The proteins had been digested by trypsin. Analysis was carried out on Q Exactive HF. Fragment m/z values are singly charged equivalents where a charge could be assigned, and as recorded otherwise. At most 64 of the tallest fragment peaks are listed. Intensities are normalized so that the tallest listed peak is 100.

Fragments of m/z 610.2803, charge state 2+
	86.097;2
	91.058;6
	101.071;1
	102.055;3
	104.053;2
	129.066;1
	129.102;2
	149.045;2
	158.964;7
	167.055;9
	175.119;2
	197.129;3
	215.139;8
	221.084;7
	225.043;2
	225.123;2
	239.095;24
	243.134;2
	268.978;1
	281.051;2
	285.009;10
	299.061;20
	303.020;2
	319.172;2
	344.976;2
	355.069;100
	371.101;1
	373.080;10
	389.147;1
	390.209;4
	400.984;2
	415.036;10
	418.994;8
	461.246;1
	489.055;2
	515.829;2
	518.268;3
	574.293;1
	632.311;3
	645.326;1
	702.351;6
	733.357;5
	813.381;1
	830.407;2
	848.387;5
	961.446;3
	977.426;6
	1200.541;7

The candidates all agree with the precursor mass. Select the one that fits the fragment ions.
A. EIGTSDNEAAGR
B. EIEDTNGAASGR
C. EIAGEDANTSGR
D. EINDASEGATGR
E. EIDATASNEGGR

EIEDTNGAASGR, listed as B. For the b and y ions, the match counts are 3 for A, 10 for B, 4 for C, 4 for D and 3 for E.

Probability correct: 99%
What each peak is:
mz,ion
86.097,L/I immonium
102.055,a1
175.119,y1
215.139,a2
225.123,b2-18
243.134,b2
319.172,y3
390.209,y4
461.246,y5
518.268,y6
632.311,y7
733.357,y8
848.387,y9
977.426,y10